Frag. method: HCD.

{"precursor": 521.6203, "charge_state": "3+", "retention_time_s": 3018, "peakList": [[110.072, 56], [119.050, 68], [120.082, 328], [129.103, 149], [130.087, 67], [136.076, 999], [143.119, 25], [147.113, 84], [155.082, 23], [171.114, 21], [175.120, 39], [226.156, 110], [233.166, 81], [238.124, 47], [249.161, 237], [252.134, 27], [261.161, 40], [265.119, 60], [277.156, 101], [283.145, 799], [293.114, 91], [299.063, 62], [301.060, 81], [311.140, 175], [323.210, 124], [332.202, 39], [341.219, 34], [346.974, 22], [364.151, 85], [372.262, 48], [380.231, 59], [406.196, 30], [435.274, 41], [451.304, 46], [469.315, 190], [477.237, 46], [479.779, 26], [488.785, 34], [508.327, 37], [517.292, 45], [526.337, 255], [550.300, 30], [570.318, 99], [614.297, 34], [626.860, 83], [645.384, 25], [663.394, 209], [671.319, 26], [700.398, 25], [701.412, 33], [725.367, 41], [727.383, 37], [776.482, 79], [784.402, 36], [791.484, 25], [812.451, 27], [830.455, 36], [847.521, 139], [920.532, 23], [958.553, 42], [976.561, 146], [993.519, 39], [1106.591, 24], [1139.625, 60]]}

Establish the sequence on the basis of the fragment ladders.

The uncharged mass of the precursor at m/z 521.6203 (3+) is 1561.839 Da.

Stepping through the y ions from the C-terminus, beginning from water plus a proton (19.018):
y1 147.113: +128.095 = K
y3 372.262: +225.149 = perhaps K + P (order unknown)
y4 469.315: +97.053 = P
y5 526.337: +57.022 = G
y6 663.394: +137.057 = H
y7 776.482: +113.088 = L/I
y8 847.521: +71.039 = A
y9 976.561: +129.040 = E
y10 1139.625: +163.064 = Y
Gap between the last y ion and the whole peptide (MH+): 423.22 = a gap that this step does not resolve

Putting the steps together: {423.22}YEALHGP{225.149}K. This is not a full sequence. L is written for L/I.

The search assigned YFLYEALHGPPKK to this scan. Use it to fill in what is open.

YFL weighs 423.216, for the gap of 423.22.
PK weighs 225.148, for the gap of 225.149.
The whole peptide comes to 1561.829 Da, against 1561.839 measured.

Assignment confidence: 99%
Fragment matches: 110.072 is Imm-H | 120.082 is Imm-F | 129.103 is y1-H2O | 130.087 is y1-NH3 | 136.076 is Imm-Y | 147.113 is y1 | 155.082 is int GP | 226.156 is int PK | 233.166 is int FL-CO | 249.161 is int LY-CO | 252.134 is int GPP | 261.161 is int FL | 265.119 is int YE-CO | 277.156 is int LY | 283.145 is a2 | 293.114 is int YE | 311.140 is b2 | 323.210 is int PPK | 332.202 is y6++ | 364.151 is int YEA | 372.262 is y3 | 380.231 is y7-NH3++ | 451.304 is y4-H2O | 469.315 is y4 | 477.237 is int LYEA | 479.779 is y9-H2O++ | 488.785 is y9++ | 526.337 is y5 | 570.318 is y10++ | 626.860 is y11++ | 663.394 is y6 | 700.398 is y12++ | 776.482 is y7 | 847.521 is y8 | 958.553 is y9-H2O | 976.561 is y9 | 1139.625 is y10